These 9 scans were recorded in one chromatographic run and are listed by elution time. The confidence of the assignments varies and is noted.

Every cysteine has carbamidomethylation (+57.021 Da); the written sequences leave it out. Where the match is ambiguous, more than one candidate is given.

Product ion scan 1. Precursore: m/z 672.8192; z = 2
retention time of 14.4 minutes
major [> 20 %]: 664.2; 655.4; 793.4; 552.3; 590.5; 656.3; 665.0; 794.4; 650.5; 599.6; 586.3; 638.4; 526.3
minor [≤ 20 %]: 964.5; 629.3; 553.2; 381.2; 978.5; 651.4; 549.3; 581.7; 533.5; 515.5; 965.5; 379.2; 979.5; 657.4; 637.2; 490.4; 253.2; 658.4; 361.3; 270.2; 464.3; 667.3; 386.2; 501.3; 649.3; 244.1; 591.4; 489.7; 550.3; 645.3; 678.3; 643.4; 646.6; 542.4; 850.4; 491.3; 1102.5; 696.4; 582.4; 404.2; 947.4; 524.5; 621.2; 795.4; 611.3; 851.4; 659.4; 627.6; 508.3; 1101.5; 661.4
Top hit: SRHPAEN(+0.98)GKSNF
How sure: 99%
Share of listed intensity explained: 46%
Protein's organism: Homo sapiens
Peak labels: 244.1 -> b2; 381.2 -> b3; 533.5 -> b10++; 542.4 -> y10-H2O++; 549.3 -> b5; 552.3 -> y5; 553.2 -> y5 13C; 590.5 -> b11++; 629.3 -> y11++; 649.3 -> y6-H2O; 661.4 -> b6-NH3; 664.2 -> precursor-H2O++; 667.3 -> y6; 678.3 -> b6; 793.4 -> b7; 794.4 -> b7 13C; 947.4 -> y9-NH3; 964.5 -> y9; 965.5 -> y9 13C; 978.5 -> b9; 979.5 -> b9 13C; 1101.5 -> y10

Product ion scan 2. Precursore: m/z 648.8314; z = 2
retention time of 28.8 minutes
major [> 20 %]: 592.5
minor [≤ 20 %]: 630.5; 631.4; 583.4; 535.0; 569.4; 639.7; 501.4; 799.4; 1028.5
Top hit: VEIREGN(+0.98)ATGHL
How sure: 75%
Peak labels: 535.0 -> y10++; 583.4 -> b11++; 1028.5 -> b10

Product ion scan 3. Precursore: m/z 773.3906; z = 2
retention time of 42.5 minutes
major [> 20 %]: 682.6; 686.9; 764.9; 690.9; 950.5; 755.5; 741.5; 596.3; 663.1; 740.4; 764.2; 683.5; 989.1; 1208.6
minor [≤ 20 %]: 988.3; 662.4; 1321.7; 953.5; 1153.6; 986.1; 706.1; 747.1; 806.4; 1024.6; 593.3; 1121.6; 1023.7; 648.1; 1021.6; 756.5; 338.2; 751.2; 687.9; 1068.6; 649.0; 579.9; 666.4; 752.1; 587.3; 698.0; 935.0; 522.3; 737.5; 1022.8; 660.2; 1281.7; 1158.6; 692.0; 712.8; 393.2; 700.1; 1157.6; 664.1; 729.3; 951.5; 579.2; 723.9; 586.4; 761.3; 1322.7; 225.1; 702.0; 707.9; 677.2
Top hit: SHLSGNPIFAEKVM(+15.99)
How sure: 99%
Share of listed intensity explained: 34%
Protein's organism: Homo sapiens
Peak labels: 225.1 -> b2; 338.2 -> b3; 393.2 -> y3; 522.3 -> y4; 579.2 -> b6-NH3; 593.3 -> y5; 596.3 -> b6; 690.9 -> b13++; 740.4 -> y6; 764.2 -> precursor-H2O++; 806.4 -> b8; 950.5 -> y8; 951.5 -> y8 13C; 953.5 -> b9; 1024.6 -> b10; 1121.6 -> y10; 1153.6 -> b11; 1208.6 -> y11; 1281.7 -> b12; 1321.7 -> y12; 1322.7 -> y12 13C

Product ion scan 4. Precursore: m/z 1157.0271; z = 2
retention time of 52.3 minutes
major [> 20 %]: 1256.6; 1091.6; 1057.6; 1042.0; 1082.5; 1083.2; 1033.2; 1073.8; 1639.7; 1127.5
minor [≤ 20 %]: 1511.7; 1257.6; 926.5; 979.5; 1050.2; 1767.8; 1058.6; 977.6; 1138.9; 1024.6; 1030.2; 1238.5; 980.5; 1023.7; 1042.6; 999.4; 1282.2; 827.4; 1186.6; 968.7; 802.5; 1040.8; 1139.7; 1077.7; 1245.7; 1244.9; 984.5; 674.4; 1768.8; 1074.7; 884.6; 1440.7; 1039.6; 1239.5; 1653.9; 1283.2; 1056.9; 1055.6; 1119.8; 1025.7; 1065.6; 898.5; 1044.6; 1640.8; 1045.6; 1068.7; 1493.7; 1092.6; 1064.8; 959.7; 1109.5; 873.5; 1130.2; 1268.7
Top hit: TLTN(+0.98)NDTHTQEPSAQQGEEVL
How sure: 50%
Close rivals: TLTNN(+0.98)DTHTQEPSAQQGEEVL (45%)
Localization is not certain.
Protein's organism: Homo sapiens
Peak labels (first sequence): 674.4 -> y6; 802.5 -> y7; 827.4 -> y15++; 873.5 -> y8; 898.5 -> b8; 977.6 -> b18++; 999.4 -> b9; 1039.6 -> y10-H2O; 1042.0 -> b19++; 1050.2 -> y19++; 1057.6 -> y10; 1058.6 -> y10 13C; 1082.5 -> b20-H2O++; 1091.6 -> b20++; 1109.5 -> b10-H2O; 1127.5 -> b10; 1186.6 -> y11; 1238.5 -> b11-H2O; 1256.6 -> b11; 1257.6 -> b11 13C; 1440.7 -> b13; 1493.7 -> b14-H2O; 1511.7 -> b14; 1639.7 -> b15; 1640.8 -> b15 13C; 1653.9 -> y15; 1767.8 -> b16

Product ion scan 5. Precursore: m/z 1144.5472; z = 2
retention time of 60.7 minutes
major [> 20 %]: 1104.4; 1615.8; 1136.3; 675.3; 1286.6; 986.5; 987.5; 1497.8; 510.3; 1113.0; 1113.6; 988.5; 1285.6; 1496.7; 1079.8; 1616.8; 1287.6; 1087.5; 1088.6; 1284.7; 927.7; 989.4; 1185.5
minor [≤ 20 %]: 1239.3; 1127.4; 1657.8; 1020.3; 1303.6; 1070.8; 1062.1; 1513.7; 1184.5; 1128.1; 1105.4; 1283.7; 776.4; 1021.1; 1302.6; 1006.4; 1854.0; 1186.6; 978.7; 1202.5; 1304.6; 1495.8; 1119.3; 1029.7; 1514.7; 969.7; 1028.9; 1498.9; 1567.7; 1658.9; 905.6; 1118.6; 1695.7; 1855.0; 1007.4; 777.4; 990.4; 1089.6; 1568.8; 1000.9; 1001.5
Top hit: QCM(+15.99)PVCGRPVTPIAQN(+0.98)QTTL
How sure: 45%
Close rivals: QCM(+15.99)PVCGRPVTPIAQ(+0.98)NQTTL (30%); QCM(+15.99)PVCGRPVTPIAQNQ(+0.98)TTL (5%)
Localization is not certain.
Protein's organism: Homo sapiens
Peak labels (first sequence): 776.4 -> y7; 777.4 -> y7 13C; 986.5 -> y9; 1000.9 -> y18++; 1087.5 -> y10; 1184.5 -> b10-NH3; 1283.7 -> y12; 1284.7 -> b11-H2O; 1285.6 -> b11-NH3; 1302.6 -> b11; 1495.8 -> b13-NH3; 1496.7 -> y14

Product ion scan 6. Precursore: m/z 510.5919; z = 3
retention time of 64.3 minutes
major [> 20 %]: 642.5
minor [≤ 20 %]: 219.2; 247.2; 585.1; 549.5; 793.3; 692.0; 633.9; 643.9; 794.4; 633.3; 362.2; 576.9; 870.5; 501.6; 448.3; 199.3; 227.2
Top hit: FVN(+0.98)ASDVDNVKAHL
How sure: 85%
Share of listed intensity explained: 82%
Protein's organism: Homo sapiens
Peak labels: 219.2 -> a2; 247.2 -> b2; 585.1 -> y11++; 642.5 -> y12++; 692.0 -> y13++

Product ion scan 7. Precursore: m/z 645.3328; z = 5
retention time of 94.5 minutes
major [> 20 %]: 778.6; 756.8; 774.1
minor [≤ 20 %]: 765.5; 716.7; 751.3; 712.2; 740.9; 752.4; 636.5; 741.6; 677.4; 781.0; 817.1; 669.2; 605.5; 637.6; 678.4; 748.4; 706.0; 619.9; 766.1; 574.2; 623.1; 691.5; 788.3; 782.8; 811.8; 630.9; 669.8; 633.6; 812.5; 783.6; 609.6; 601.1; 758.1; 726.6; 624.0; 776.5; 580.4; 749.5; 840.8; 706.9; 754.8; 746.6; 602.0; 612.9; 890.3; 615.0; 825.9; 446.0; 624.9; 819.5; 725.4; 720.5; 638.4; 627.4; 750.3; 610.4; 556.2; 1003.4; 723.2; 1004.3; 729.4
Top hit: ISCTN(+0.98)KANLSQVADHLDHIKEVAGARAVGF
How sure: 50%
Close rivals: ISCTNKAN(+0.98)LSQVADHLDHIKEVAGARAVGF (35%)
Localization is not certain.
Peak labels (first sequence): 677.4 -> y7; 740.9 -> y21+++; 778.6 -> y22+++; 890.3 -> b8

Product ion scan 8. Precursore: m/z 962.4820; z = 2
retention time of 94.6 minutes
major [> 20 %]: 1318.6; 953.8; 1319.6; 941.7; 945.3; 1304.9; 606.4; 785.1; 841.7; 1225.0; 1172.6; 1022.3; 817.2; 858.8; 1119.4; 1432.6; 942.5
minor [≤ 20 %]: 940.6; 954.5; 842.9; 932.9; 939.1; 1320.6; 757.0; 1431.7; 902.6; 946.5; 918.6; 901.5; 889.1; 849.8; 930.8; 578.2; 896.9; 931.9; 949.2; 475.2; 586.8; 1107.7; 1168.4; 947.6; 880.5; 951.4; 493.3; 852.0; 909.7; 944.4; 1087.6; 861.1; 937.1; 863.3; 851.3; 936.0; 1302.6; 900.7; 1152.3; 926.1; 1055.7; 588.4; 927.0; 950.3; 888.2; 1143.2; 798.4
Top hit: EILHLPNLNEEQRN(+0.98)GF
How sure: 99%
Share of listed intensity explained: 31%
Protein's organism: Staphylococcus aureus
Peak labels: 475.2 -> b4-H2O; 493.3 -> b4; 588.4 -> b5-H2O; 606.4 -> b5; 863.3 -> y7-NH3; 880.5 -> y7; 953.8 -> precursor-H2O++; 1107.7 -> y9; 1302.6 -> b11; 1318.6 -> y11; 1319.6 -> y11 13C; 1431.7 -> y12

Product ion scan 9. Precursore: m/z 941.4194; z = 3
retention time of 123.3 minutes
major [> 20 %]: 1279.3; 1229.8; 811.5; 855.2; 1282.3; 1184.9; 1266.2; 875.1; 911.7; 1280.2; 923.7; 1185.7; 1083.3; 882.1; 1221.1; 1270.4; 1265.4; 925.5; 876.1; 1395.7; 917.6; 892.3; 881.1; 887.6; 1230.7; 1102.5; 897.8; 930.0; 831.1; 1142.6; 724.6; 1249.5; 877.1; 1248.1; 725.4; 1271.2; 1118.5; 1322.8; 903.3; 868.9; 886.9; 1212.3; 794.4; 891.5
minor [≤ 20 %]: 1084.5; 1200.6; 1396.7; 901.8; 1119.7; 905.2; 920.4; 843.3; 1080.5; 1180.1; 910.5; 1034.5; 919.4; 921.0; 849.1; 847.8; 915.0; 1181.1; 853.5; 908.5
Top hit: TGPTSPIANIQSDIGASENSDGDMVVSC
How sure: 90%
Share of listed intensity explained: 25%
Peak labels: 882.1 -> y8; 1080.5 -> b11; 1083.3 -> y10; 1084.5 -> y10 13C; 1180.1 -> b24++; 1212.3 -> y11; 1229.8 -> b25++; 1279.3 -> b26++; 1282.3 -> b13 or y12-NH3; 1322.8 -> b27++; 1395.7 -> b14; 1396.7 -> b14 13C

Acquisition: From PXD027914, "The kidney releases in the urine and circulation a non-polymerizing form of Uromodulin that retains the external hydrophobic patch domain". Organism of origin: Homo sapiens. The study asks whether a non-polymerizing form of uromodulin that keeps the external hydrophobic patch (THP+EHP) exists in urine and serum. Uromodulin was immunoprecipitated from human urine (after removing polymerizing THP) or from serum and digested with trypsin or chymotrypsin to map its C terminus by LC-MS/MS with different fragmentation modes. Recorded for this sample: method: Orbitrap Fusion Lumos, chymotrypsin digest, CID. The digestion used chymotrypsin. MS2 fragmentation method: CID. Expect fragment mass errors of up to 0.5 m/z.